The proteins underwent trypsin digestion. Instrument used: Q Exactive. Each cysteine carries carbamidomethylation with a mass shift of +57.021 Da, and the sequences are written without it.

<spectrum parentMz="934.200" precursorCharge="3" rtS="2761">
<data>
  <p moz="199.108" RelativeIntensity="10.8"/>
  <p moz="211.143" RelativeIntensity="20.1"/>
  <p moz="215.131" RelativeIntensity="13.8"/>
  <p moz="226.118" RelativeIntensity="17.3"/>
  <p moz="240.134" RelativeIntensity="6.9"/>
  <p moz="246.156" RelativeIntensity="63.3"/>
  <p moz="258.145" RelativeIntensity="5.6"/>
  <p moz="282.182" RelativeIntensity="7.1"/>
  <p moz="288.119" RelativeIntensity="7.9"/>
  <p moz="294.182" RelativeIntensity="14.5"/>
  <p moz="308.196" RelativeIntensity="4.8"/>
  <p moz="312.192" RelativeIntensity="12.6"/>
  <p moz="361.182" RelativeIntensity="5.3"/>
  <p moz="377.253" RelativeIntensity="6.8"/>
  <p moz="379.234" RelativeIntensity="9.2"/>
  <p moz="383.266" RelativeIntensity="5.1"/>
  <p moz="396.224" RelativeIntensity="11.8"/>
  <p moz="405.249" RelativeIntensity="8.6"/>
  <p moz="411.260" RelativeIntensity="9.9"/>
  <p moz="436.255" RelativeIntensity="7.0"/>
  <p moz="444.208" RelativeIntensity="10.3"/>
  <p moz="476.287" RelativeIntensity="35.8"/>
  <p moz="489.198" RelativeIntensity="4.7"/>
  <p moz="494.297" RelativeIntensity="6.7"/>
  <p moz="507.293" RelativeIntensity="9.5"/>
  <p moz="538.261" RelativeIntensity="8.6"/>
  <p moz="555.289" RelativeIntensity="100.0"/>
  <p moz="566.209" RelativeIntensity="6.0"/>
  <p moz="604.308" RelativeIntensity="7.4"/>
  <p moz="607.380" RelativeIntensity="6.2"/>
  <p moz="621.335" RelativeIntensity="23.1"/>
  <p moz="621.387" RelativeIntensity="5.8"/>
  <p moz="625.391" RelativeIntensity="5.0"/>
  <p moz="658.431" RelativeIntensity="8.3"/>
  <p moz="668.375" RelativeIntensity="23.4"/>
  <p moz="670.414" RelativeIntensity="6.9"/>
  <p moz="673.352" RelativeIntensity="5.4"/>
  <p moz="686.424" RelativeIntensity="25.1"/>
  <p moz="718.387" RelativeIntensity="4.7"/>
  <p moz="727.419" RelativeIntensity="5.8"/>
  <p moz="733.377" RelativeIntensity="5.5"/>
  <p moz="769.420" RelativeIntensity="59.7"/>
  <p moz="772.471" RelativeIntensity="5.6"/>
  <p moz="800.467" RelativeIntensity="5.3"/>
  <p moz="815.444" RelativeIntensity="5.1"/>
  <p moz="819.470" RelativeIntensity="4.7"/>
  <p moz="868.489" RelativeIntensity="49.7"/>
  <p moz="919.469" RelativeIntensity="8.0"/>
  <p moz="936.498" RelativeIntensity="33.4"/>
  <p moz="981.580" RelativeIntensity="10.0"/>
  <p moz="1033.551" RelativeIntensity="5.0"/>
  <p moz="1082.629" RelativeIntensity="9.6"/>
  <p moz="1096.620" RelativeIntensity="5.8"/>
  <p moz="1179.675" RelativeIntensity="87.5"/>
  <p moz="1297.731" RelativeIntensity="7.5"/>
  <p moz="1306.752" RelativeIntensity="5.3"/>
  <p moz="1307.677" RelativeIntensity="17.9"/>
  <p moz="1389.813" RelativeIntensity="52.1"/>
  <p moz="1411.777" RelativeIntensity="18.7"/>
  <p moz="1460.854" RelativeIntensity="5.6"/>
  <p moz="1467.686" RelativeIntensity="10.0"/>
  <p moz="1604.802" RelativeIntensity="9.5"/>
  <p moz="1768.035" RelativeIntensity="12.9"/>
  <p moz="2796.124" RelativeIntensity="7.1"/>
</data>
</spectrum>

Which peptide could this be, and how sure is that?
ALMPQPLANPPPLAPLPTLVTLPPDAR (0.99)

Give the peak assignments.
mz,ion
199.108,int(PT)
211.143,int(PL)
226.118,int(PQ)
246.156,y2
282.182,int(PLA)
294.182,int(LPT-H2O)
308.196,int(PPL)
312.192,int(LPT)
361.182,y3
379.234,int(PPLA)
396.224,int(PLAN)
405.249,int(PPPL)
411.260,int(PTLV)
436.255,int(PQPL)
476.287,int(PPPLA)
507.293,int(PQPLA)
538.261,y5-NH3
555.289,y5
621.335,int(PQPLAN)
625.391,int(PTLVTL)
668.375,y6
769.420,y7
868.489,y8
919.469,b9-NH3
936.498,b9
981.580,y9
1033.551,b10
1082.629,y10
1179.675,y11
1389.813,y13
1411.777,b14
1460.854,y14
1768.035,y17

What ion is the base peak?
At m/z 555.289 the ion is y5, which denotes the last 5 residues (PPDAR), charge 1+.

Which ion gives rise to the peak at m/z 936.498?
The peak at m/z 936.498 comes from b9, that is, the first 9 residues (ALMPQPLAN), charge 1+.

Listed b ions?
b9, b10 and b14.